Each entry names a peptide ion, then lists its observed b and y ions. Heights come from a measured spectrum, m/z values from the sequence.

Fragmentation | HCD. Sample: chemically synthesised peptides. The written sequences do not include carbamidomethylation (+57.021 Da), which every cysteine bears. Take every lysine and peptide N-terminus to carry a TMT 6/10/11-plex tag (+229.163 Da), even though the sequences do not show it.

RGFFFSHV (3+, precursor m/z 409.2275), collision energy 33
118.09 / 90 (y1)
193.64 / 20 (b1++)
222.15 / 20 (b2++)
255.15 / 120 (y2)
295.68 / 30 (b3++)
342.18 / 40 (y3)
369.22 / 200 (b4++)
386.27 / 20 (b1)
442.75 / 470 (b5++)
486.27 / 999 (b6++)
489.25 / 40 (y4)
554.80 / 70 (b7++)
590.36 / 10 (b3)
636.31 / 10 (y5)
737.43 / 70 (b4)
884.50 / 70 (b5)
971.53 / 80 (b6)

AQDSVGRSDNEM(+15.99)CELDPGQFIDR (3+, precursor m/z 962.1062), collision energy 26
175.12 / 166 (y1)
544.29 / 111 (b3)
573.29 / 166 (b9++)
832.43 / 943 (y7)
1026.94 / 999 (b16++)

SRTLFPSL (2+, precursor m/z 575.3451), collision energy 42
132.10 / 140 (y1)
219.13 / 531 (y2)
316.19 / 999 (y3)
344.22 / 375 (b4++)
417.76 / 500 (b5++)
463.26 / 140 (y4)
466.28 / 297 (b6++)
473.30 / 156 (b2)
509.80 / 203 (b7++)
574.35 / 140 (b3)
576.34 / 375 (y5)
677.39 / 47 (y6)
687.44 / 297 (b4)
833.49 / 62 (y7)
834.50 / 359 (b5)

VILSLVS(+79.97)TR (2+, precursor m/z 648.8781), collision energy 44
175.12 / 999 (y1)
276.17 / 200 (y2)
328.16 / 120 (y5++)
329.24 / 849 (b1)
442.32 / 549 (b2)
555.41 / 340 (b3)
642.44 / 579 (b4)
755.52 / 180 (b5)

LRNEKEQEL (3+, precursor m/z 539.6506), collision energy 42
132.10 / 999 (y1)
250.18 / 577 (b2++)
307.20 / 333 (b3++)
343.25 / 599 (b1)
371.72 / 622 (b4++)
499.36 / 178 (b2)
614.87 / 911 (b6++)
637.85 / 333 (y8++)
678.90 / 155 (b7++)
742.44 / 822 (b4)
743.42 / 355 (b8++)
875.50 / 200 (y5)
1118.59 / 111 (y7)

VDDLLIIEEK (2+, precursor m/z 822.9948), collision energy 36
329.24 / 220 (b1)
376.28 / 390 (y1)
444.27 / 420 (b2)
487.31 / 90 (y6++)
505.32 / 350 (y2)
559.29 / 999 (b3)
634.36 / 360 (y3)
672.38 / 440 (b4)
747.45 / 519 (y4)
785.46 / 769 (b5)
860.53 / 360 (y5)
898.54 / 599 (b6)
973.61 / 210 (y6)
1011.63 / 260 (b7)
1086.70 / 380 (y7)
1140.67 / 170 (b8)
1201.72 / 170 (y8)
1269.71 / 110 (b9)
1316.75 / 210 (y9)

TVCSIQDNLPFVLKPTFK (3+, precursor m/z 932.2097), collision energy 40
331.22 / 260 (b1)
376.28 / 250 (y1)
430.29 / 220 (b2)
523.34 / 150 (y2)
539.85 / 80 (y5++)
590.32 / 250 (b3)
596.40 / 70 (y6++)
624.39 / 100 (y3)
645.93 / 50 (y7++)
677.35 / 460 (b4)
719.47 / 10 (y8++)
721.44 / 999 (y4)
767.99 / 130 (y9++)
790.43 / 370 (b5)
824.53 / 20 (y10++)
881.56 / 10 (y11++)
918.49 / 150 (b6)
1033.52 / 400 (b7)
1037.59 / 30 (b14++)
1078.70 / 160 (y5)
1147.56 / 430 (b8)
1191.79 / 90 (y6)
1260.65 / 230 (b9)
1290.85 / 40 (y7)
1437.92 / 20 (y8)
1504.77 / 20 (b11)
1534.98 / 80 (y9)
1603.84 / 20 (b12)